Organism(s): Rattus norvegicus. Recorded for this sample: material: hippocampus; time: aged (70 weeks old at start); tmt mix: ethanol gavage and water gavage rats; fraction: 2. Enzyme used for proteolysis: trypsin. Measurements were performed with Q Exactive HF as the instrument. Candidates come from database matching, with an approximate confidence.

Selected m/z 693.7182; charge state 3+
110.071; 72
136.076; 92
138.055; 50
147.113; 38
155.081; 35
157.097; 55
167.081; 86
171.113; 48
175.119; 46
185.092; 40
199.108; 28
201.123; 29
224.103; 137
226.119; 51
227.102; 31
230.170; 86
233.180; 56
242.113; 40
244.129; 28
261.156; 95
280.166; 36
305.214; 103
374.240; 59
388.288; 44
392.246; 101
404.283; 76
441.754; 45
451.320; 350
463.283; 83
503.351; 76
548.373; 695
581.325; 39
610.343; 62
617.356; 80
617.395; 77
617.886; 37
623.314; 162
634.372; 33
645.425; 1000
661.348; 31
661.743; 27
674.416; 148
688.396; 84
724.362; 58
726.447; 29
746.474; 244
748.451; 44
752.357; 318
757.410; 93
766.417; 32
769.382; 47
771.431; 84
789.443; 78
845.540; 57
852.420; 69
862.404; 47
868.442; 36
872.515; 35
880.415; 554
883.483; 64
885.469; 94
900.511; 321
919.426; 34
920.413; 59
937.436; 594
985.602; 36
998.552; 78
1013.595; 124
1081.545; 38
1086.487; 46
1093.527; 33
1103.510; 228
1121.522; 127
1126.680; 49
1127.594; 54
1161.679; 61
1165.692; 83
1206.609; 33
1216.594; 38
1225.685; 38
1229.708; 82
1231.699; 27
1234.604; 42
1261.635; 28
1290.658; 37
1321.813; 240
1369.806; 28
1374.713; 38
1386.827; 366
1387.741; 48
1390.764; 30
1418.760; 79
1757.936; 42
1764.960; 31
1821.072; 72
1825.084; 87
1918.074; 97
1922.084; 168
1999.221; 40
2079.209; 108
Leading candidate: [+304.2071]-GTC[+57.0215]EQGPSIVTPPK[+304.2071]
Reliability: firm
Modifications: a TMTpro tag on the N-terminus, carbamidomethylation on C3 and a TMTpro tag on K14 | Precursor mass error: +0.0 ppm | Explained intensity: 53% | Cleavages seen: 11 of 13 | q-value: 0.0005 | From protein: Insulin-like growth factor binding protein 7 (Igfbp7, F1M9B2) | Measured neutral mass: 2078.133 Da | Stretches of unproven order: G1-T2, P7-S8
Matched peaks:
y1: 451.32
y2: 548.37
y3: 645.43
y4: 746.47
y5: 845.54
b2: 463.28
b3: 623.31
b4: 752.36
b5: 880.42
b6: 937.44
b8: 1121.52
b9: 1234.60
b5-H2O: 862.40
b6-H2O: 919.43
b6-NH3: 920.41
b8-H2O: 1103.51
b9-H2O: 1216.59
a4: 724.36
a5: 852.42
a8: 1093.53
a9: 1206.61
GP internal: 155.08
PS-CO internal: 157.10
PS-H2O internal: 167.08
TP-CO internal: 171.11
PS internal: 185.09
TP internal: 199.11
SI internal: 201.12
GPS-H2O internal: 224.10
GPS internal: 242.11
tag ion: 305.21